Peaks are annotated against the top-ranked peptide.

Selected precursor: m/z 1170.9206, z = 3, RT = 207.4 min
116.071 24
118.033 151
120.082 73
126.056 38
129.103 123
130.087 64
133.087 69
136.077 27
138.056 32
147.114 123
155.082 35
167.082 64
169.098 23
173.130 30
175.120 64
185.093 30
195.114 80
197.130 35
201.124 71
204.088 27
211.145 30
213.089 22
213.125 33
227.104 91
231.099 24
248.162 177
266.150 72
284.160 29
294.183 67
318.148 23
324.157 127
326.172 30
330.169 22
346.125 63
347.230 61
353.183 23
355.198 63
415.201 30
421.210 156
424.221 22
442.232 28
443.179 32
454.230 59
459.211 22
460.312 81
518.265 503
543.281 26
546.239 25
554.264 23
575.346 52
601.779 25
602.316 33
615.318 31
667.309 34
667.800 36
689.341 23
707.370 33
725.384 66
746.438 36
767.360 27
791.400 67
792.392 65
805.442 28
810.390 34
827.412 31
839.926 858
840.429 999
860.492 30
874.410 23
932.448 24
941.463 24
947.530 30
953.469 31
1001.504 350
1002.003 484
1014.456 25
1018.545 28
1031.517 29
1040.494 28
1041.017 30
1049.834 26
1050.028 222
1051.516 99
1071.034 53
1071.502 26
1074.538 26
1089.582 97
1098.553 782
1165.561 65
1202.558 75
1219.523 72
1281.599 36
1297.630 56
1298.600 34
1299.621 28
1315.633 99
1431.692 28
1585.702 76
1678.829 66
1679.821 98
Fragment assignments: 116.071 [y2-17^2], 129.103 [y1-18], 130.087 [y1-17], 136.077 [imm. Y], 147.114 [y1], 248.162 [y2], 266.150 [internal PSV-18], 284.160 [internal PSV], 318.148 [internal PGY], 324.157 [internal PPE], 330.169 [internal LSE], 346.125 [internal TED], 347.230 [y3], 355.198 [internal PSVA], 415.201 [internal PPGY], 421.210 [internal PPPE], 442.232 [internal PSVAS], 454.230 [b5-18], 459.211 [internal LTED], 460.312 [y4], 518.265 [internal PPPPE], 543.281 [b6], 575.346 [y5], 615.318 [internal PPPPEP], 725.384 [b8-18], 791.400 [y14^2], 805.442 [y7], 839.926 [y15^2], 840.429 [y15^2 13C], 941.463 [b10-18], 1001.504 [y18^2], 1002.003 [y18^2 13C], 1041.017 [y19-18^2], 1050.028 [y19^2], 1098.553 [y20^2], 1202.558 [b12], 1297.630 [b13-18], 1298.600 [b13-17], 1315.633 [b13], 1678.829 [y15], 1679.821 [y15 13C]
Best match: TSPSVASLSENELPPPPEPPGYVC[+57.0215]SLTEDLVTK 90%
Explained intensity: 72% | Bonds covered: 13 of 32 | Order not fixed by the main ion series: T1-A6, S7-E12, P16-E18, P20-L26, T27-E28

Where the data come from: The specimen is from Homo sapiens. Conditions of this sample: method: Q Exactive, LC-MS/MS. The digest was prepared with trypsin. Fragment ions were generated by HCD.